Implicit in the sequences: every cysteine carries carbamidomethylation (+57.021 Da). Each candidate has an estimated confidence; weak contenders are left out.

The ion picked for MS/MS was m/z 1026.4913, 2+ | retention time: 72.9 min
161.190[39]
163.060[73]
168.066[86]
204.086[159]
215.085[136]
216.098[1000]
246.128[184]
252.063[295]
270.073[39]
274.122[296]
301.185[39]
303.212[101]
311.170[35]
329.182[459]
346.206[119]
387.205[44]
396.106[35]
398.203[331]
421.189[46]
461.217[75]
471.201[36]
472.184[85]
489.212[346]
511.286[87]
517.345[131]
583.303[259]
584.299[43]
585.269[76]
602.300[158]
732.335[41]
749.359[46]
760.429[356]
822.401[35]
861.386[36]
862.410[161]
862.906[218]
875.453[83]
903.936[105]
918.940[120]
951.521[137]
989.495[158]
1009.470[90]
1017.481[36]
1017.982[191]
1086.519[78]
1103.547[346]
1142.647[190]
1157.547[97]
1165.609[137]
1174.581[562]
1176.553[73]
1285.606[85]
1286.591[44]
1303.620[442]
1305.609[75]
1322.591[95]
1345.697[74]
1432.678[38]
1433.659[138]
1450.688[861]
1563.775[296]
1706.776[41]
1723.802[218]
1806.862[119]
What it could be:
1) TNICIFEANNDNETLRK (firm, 99%)
PTMs: only the fixed ones
Elemental formula: C85H138N26O31S
Intensity explained: 73%
Bond coverage: 12 of 16
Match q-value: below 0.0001
Interpreted peaks:
216.098 → b2
246.128 → int. IC-CO
274.122 → int. IC
301.185 → a3
303.212 → y2
311.170 → b3-H2O
329.182 → b3
387.205 → int. ICI
421.189 → int. CIF
461.217 → a4
471.201 → b4-H2O
472.184 → b4-NH3
489.212 → b4
517.345 → y4
585.269 → b5-NH3
602.300 → b5
732.335 → b6-NH3
749.359 → b6
760.429 → y6
861.386 → b7-NH3
862.410 → y14++
862.906 → y14++ isotope
875.453 → y7
918.940 → y15++
989.495 → y8
1017.481 → parent-H2O++
1017.982 → parent-NH3++
1086.519 → y9-NH3
1103.547 → y9
1157.547 → y10-NH3
1174.581 → y10
1285.606 → y11-H2O
1286.591 → y11-NH3
1303.620 → y11
1432.678 → y12-H2O
1433.659 → y12-NH3
1450.688 → y12
1563.775 → y13
1706.776 → y14-NH3
1723.802 → y14

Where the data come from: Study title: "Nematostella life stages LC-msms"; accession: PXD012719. Sample from Nematostella vectensis. The proteins were cleaved with trypsin. Acquisition: HCD on Q Exactive.